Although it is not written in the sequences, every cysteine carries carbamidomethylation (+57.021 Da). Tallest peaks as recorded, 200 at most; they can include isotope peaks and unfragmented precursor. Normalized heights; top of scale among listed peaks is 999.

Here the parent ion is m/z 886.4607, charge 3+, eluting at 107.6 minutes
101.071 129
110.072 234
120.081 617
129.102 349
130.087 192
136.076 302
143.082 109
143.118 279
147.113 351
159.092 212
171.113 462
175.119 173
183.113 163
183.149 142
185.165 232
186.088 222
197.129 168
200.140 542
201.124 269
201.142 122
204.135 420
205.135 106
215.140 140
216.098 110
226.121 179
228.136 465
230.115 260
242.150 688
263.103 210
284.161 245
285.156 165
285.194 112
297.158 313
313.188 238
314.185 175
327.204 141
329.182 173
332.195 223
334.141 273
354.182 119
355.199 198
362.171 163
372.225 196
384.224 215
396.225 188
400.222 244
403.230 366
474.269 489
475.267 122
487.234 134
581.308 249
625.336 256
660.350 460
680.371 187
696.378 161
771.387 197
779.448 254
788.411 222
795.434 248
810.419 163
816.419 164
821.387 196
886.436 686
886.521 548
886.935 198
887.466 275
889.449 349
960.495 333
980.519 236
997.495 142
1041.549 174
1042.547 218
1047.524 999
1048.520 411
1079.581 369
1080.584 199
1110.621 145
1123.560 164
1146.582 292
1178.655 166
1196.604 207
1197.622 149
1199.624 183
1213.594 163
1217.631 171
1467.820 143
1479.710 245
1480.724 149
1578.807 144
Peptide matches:
* GLAASPGAAVGQVVFDAESAKAWAAQGK (confidence 99%)
Mods: none | Chemical formula: C118H185N33O37 | Precursor error: -0.2 ppm | Explained intensity: 50% | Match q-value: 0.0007 | Order taken from the database: G1-L2, P6-A8, G11-Q12, F15-D16, E18-A22
Labelled peaks: 101.071 imm. Q; 120.081 imm. F; 129.102 y1-H2O; 130.087 y1-NH3; 143.118 a2; 147.113 y1; 159.092 imm. W; 171.113 b2; 204.135 y2; 226.121 internal-PGA; 228.136 internal-AVG; 230.115 internal-AAS; 242.150 b3; 285.156 internal-VGQ; 285.194 a4; 297.158 internal-PGAA; 313.188 b4; 314.185 y3-H2O; 327.204 internal-QVV; 332.195 y3; 334.141 internal-FDA; 362.171 internal-VFD; 372.225 a5; 384.224 internal-VGQV; 396.225 internal-PGAAV; 400.222 b5; 403.230 y4; 474.269 y5; 625.336 b8; 660.350 y6; 696.378 b9; 795.434 b10; 980.519 b12; 1079.581 b13; 1080.584 b13 13C; 1146.582 y11; 1178.655 b14; 1199.624 y12-H2O; 1217.631 y12; 1479.710 y14; 1480.724 y14 13C; 1578.807 y15

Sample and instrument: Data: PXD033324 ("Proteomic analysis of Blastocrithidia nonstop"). Sample details: organism: Blastocrithidia nonstop; strain: p57; material: cells; extract: tryptic peptides (FASP). Proteins were cut into peptides with trypsin. The measurements used LTQ Orbitrap Elite as the mass spectrometer and HCD for fragmentation.